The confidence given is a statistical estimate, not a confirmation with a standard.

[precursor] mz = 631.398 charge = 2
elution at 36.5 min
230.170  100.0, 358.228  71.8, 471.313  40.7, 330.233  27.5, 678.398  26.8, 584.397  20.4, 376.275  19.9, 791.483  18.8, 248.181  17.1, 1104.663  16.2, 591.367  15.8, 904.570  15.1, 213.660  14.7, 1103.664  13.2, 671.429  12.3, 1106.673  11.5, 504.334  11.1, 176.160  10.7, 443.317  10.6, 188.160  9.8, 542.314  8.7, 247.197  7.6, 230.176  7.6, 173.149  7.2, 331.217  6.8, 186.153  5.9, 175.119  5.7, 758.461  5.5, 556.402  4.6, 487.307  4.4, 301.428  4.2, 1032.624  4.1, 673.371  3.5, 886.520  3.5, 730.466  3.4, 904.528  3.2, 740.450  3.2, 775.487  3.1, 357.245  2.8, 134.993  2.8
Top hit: [TMT6plex]-QLLSSQK[TMT6plex], very strong
Modified residues: a TMT 6/10/11-plex tag on the N-terminus and a TMT 6/10/11-plex tag on K7; Backbone bonds with an ion: 6 of 6; Protein: Pleckstrin homology domain containing, family G (with RhoGef domain) member 1 (Plekhg1, A0A5F8MPP0); Residues: 1292-1298; Taxon: Mus musculus; Neutral mass: 1260.781 Da
Identified fragments:
mz,ion
230.170,cleaved tag
358.228,b1
471.313,b2
330.233,a1
678.398,y4
584.397,b3
376.275,y1
791.483,y5
591.367,y3
904.570,y6
671.429,b4
504.334,y2
443.317,a2
758.461,b5
556.402,a3
487.307,y2-17
886.520,b6
730.466,a5
740.450,b5-18

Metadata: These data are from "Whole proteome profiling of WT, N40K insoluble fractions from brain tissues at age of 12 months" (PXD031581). Sample source (organism): Mus musculus. Conditions of this sample: run type: fraction series; material: hippocampus; time: 12 months of age; extract: RIPA-insoluble fraction (8 M urea, 2% SDS); tmt mix: wild type and N40K transgenic; fraction: 25. Protease: trypsin. Instrument = Q Exactive HF; fragmentation = HCD.